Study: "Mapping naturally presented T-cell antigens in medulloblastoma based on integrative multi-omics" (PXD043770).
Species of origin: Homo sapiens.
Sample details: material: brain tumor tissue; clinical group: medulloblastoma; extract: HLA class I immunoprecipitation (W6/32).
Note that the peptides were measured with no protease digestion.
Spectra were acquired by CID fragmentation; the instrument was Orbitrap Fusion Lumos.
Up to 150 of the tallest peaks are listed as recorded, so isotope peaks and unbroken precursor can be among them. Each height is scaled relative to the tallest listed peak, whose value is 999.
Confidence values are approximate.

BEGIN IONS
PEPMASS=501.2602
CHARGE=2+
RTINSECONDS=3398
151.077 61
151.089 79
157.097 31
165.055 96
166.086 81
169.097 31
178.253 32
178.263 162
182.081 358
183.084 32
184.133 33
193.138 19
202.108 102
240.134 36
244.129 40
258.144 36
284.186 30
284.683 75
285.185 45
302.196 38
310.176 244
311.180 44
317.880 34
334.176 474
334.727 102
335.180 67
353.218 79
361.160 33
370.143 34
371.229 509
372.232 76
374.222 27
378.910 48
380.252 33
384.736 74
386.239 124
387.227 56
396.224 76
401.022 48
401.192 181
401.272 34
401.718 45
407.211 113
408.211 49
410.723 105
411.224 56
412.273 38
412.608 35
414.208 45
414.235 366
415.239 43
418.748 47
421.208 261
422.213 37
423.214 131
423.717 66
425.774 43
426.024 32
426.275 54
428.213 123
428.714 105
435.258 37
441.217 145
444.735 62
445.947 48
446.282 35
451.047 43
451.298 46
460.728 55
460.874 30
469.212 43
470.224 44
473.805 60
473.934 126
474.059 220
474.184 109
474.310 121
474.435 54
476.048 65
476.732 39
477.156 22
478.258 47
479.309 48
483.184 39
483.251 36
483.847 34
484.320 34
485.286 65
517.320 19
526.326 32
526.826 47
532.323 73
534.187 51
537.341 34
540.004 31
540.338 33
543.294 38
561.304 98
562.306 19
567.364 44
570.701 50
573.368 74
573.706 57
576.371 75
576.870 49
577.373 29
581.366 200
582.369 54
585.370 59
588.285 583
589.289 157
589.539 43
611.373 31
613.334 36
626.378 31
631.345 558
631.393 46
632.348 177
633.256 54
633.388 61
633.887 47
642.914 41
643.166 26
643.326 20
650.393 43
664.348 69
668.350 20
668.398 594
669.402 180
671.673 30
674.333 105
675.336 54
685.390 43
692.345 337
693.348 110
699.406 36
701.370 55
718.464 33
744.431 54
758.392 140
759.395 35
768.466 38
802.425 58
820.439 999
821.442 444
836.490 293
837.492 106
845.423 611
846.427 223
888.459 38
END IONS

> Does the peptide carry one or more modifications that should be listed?
No, there is none to report.

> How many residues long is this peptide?
Residue count: 9.

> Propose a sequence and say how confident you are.
1. GVSGIFMKY: confident, 99%

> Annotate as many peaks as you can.
157.10,b2
182.08,y1
183.08,y1 iso1
244.13,b3
310.18,y2
311.18,y2 iso1
386.24,a5
396.22,b5-18
401.72,b8-18^2
407.21,internal FMK
408.21,internal FMK iso1
410.72,b8^2
411.22,b8^2 iso1
414.21,y7-18^2
414.24,b5
415.24,b5 iso1
423.21,y7^2
423.72,y7^2 iso1
441.22,y3
543.29,b6-18
561.30,b6
562.31,b6 iso1
588.29,y4
589.29,y4 iso1
664.35,a7
674.33,b7-18
675.34,b7-18 iso1
692.35,b7
693.35,b7 iso1
701.37,y5
758.39,y6
759.40,y6 iso1
802.43,b8-18
820.44,b8
821.44,b8 iso1
845.42,y7
846.43,y7 iso1
Probably mixed in: KELPLSPAF/2 at m/z 501.29, with y1 166.09, b2 258.14, y3 334.18, b3 371.23, y4 421.21, b5 581.37, y6 631.35, b6 668.40, y7 744.43, b8 836.49